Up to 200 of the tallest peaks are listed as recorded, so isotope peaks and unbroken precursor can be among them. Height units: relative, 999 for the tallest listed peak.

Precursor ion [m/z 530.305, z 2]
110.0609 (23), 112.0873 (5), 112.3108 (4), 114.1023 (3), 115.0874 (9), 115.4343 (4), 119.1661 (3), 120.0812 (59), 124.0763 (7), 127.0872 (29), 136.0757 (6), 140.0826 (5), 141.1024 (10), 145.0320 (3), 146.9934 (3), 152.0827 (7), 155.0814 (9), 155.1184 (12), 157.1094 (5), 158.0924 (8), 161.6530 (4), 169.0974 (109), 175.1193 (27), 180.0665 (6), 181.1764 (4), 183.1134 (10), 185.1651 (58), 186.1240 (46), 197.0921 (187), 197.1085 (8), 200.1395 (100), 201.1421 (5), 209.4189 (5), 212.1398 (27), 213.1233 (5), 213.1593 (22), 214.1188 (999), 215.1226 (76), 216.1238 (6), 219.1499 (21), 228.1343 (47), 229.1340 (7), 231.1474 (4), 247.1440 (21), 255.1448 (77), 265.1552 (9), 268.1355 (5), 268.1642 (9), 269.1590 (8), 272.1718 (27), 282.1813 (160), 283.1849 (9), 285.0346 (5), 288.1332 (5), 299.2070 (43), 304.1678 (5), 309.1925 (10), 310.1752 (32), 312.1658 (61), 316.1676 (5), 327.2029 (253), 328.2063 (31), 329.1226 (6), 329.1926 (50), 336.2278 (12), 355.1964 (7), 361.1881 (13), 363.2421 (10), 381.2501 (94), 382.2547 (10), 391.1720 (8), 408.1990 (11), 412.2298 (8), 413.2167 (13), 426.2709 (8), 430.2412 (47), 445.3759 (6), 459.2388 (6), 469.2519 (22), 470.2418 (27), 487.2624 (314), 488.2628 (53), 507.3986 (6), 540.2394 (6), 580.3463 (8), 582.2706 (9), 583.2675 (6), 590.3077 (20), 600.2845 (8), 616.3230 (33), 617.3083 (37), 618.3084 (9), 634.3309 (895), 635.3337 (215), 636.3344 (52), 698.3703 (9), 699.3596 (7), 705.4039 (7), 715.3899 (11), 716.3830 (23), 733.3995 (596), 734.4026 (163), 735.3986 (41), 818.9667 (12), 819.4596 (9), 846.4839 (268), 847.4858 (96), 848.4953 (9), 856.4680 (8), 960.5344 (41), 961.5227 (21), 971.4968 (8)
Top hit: VNIVFGTGPR
Probability correct: 90%
Bond coverage: 9 of 9 | Organism: Homo sapiens | Observed mass: 1058.595 Da
What each peak is:
* 112.0873 = Imm-R-NH3
* 120.0812 = Imm-F
* 127.0872 = int. GP-CO
* 155.0814 = int. GP
* 157.1094 = y1-H2O
* 158.0924 = y1-NH3
* 175.1193 = y1
* 185.1651 = int. IV-CO
* 186.1240 = a2
* 197.0921 = b2-NH3
* 200.1395 = int. NI-CO
* 201.1421 = int. NI-CO M+1
* 213.1593 = int. IV
* 214.1188 = b2
* 215.1226 = b2 M+1
* 216.1238 = b2 M+2
* 219.1499 = int. VF-CO
* 228.1343 = int. NI
* 247.1440 = int. VF
* 255.1448 = y2-NH3
* 272.1718 = y2
* 299.2070 = a3
* 304.1678 = int. VFG
* 309.1925 = b3-H2O
* 310.1752 = b3-NH3
* 312.1658 = y3-NH3
* 327.2029 = b3
* 328.2063 = b3 M+1
* 329.1926 = y3
* 412.2298 = y4-H2O
* 413.2167 = y4-NH3
* 426.2709 = b4
* 430.2412 = y4
* 469.2519 = y5-H2O
* 487.2624 = y5
* 488.2628 = y5 M+1
* 616.3230 = y6-H2O
* 617.3083 = y6-NH3
* 618.3084 = y6-NH3 M+1
* 634.3309 = y6
* 635.3337 = y6 M+1
* 636.3344 = y6 M+2
* 715.3899 = y7-H2O
* 733.3995 = y7
* 734.4026 = y7 M+1
* 846.4839 = y8
* 847.4858 = y8 M+1
* 848.4953 = y8 M+2
* 960.5344 = y9

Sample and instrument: Biological source: Homo sapiens. Acquired with HCD fragmentation.